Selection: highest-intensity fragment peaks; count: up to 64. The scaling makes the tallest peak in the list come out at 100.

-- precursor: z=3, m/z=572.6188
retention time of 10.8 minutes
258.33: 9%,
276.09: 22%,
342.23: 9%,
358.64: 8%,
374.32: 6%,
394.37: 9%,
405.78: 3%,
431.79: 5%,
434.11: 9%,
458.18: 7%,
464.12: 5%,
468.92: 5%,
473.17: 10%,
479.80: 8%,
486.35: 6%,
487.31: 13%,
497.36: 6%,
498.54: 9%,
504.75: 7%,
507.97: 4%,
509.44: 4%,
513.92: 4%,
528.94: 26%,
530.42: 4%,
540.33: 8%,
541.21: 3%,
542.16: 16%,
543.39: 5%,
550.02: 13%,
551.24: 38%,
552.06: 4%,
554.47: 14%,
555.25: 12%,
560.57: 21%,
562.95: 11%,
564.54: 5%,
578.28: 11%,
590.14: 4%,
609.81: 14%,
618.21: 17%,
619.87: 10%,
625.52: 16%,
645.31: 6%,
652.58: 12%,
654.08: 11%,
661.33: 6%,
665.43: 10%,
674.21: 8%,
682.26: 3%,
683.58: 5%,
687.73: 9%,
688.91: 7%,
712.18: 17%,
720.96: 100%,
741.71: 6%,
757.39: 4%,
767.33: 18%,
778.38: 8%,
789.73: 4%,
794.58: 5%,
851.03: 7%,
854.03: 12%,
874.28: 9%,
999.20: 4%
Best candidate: M[Oxidation]GHAGAIISGGKGTADEK (confidence 99%)
Molecular formula: C70H118N22O26S; Precursor error: +2.2 ppm; Matched intensity: 30%; Bonds covered: 8 of 17
Annotated peaks:
- 276.09: y2
- 562.95: y5
- 619.87: y6
- 652.58: y14^2
- 654.08: b7
- 687.73: y15^2
- 720.96: b16^2
- 767.33: b8
- 854.03: b9

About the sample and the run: Proteolytic enzyme: trypsin. Peptides were fragmented with CID and the spectra were recorded on LTQ Orbitrap. Expect fragment mass errors of up to 0.5 m/z.